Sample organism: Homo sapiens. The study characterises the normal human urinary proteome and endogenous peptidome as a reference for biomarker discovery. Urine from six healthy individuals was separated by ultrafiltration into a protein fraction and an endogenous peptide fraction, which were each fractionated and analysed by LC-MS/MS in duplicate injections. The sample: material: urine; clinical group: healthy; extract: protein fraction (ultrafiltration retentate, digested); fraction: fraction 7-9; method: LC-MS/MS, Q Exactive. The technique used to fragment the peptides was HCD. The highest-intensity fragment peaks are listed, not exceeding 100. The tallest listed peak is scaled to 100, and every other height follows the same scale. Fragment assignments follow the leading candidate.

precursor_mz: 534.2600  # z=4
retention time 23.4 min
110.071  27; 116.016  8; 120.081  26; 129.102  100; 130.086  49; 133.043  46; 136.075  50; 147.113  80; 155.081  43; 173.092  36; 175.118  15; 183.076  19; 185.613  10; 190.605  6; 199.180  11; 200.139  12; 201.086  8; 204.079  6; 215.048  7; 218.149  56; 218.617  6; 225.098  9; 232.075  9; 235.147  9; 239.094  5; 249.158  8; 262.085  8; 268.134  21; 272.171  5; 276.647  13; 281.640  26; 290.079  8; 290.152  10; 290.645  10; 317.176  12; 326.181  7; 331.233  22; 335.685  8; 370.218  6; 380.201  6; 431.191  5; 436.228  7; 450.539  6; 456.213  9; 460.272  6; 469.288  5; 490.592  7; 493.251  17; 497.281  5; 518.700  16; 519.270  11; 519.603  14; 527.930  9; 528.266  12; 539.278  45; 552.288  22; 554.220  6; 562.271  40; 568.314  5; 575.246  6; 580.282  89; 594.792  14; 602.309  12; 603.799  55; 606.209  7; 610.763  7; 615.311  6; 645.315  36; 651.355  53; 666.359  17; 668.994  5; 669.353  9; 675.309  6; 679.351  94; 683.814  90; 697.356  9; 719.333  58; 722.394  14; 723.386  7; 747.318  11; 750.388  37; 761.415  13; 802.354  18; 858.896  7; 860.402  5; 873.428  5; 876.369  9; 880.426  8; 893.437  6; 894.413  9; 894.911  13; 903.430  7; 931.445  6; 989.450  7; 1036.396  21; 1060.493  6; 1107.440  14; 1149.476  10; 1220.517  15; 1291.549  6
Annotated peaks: 147.113: y1 +K, 218.149: y2 +A, 331.233: y3 +L, 460.272: y4 +E, 761.415: y7 +PGF, 539.278: y9^2+ +C(cam)R, 603.799: y10^2+ +E, 683.814: y11^2+ +C(cam), 456.213: y11^3+, 719.333: y12^2+ +A, 645.315: y17^3+, 668.994: y18^3+ +A, 201.086: b2 +EA, 697.356: b7, 129.102: y1-H2O, 130.086: y1-NH3, 200.139: y2-H2O, 594.792: y10-H2O^2+, 183.076: b2-H2O, 436.228: b4-H2O, 218.617: b4-H2O^2+, 493.251: b5-H2O, 580.282: b6-H2O, 290.645: b6-H2O^2+, 679.351: b7-H2O, 750.388: b8-H2O, 173.092: a2, 155.081: int PG, 204.079: int AC(cam)-CO, 232.075: int AC(cam), 262.085: int C(cam)E-CO, 290.079: int C(cam)E, 431.191: int PGFE, 497.281: int PRGSV, 568.314: int PRGSVA, 606.209: int C(cam)EC(cam)R, 615.311: int PGFELA, 120.081: Imm-F, 133.043: Imm-C(cam)
Sequences that fit: {"EAPRGSVAC(cam)EC(cam)RPGFELAK": "99%"}
Modifications: carbamidomethylation on C9 and carbamidomethylation on C11
Chemical formula: C89H144N28O29S2
Share of listed intensity explained: 61%
Bond coverage: 11 of 18
Taxon: Homo sapiens
Precursor neutral mass: 2133.011 Da